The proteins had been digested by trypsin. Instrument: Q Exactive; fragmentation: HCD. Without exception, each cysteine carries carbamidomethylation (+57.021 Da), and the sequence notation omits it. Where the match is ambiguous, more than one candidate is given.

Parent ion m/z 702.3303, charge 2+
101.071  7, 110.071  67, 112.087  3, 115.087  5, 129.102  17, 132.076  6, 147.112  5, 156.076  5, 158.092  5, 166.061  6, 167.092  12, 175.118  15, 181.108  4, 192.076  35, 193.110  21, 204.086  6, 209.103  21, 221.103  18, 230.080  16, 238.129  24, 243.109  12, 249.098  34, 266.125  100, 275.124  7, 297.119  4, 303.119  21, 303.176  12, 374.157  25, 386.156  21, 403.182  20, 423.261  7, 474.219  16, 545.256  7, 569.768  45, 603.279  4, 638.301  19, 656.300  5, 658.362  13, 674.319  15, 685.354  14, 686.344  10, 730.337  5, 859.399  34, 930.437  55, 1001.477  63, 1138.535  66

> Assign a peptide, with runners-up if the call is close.
GAHHAAGQAGNEAGR
Probability correct: 0.99

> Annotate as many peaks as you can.
175.12 y1 | 303.18 y3 | 603.28 y6 | 674.32 y7 | 859.40 y9 | 930.44 y10 | 1001.48 y11 | 1138.54 y12 | 569.77 y12++ | 638.30 y13++ | 266.13 b3 | 403.18 b4 | 474.22 b5 | 545.26 b6 | 730.34 b8 | 158.09 y1-NH3 | 101.07 a2 | 238.13 a3 | 181.11 int. AH-CO | 209.10 int. AH | 243.11 int. AGN | 275.12 int. HH | 110.07 H immonium | 112.09 R-NH3 immonium

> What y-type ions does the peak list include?
y1, y3, y6, y7, y9, y10, y11, y12 and y13.

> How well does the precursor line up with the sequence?
The calculated value is m/z 702.3298, and the resulting error is +0.7 ppm.